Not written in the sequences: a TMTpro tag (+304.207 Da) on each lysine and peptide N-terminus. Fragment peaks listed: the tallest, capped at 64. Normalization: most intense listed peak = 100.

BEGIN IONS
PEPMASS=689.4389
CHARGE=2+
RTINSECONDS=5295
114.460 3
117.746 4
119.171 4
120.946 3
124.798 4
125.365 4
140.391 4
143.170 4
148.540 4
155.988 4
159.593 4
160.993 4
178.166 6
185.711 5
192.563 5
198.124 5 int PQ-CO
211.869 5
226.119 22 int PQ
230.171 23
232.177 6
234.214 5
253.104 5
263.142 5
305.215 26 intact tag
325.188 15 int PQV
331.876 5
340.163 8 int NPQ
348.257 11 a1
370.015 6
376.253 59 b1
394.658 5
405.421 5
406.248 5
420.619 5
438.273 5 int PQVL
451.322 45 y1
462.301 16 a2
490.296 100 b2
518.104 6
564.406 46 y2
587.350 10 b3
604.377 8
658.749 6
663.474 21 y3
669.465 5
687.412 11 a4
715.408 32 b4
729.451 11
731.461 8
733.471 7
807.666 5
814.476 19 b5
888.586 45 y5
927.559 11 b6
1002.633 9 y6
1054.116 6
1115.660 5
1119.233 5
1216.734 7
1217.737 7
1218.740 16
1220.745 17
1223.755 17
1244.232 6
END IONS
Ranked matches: {"ANPQVLK": "near certain"}
Mass error: -0.3 ppm
Explained intensity: 65%
Bonds covered: 6 of 6
Source protein: Isoform 1 of Serine/threonine-protein phosphatase 2A 56 kDa regulatory subunit gamma isoform (Ppp2r5c, Q60996-2)
Organism: Mus musculus

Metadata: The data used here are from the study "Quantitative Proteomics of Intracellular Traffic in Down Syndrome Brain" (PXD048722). Sampled organism(s): Mus musculus. The sample was digested using trypsin. Spectra were acquired on Orbitrap Fusion.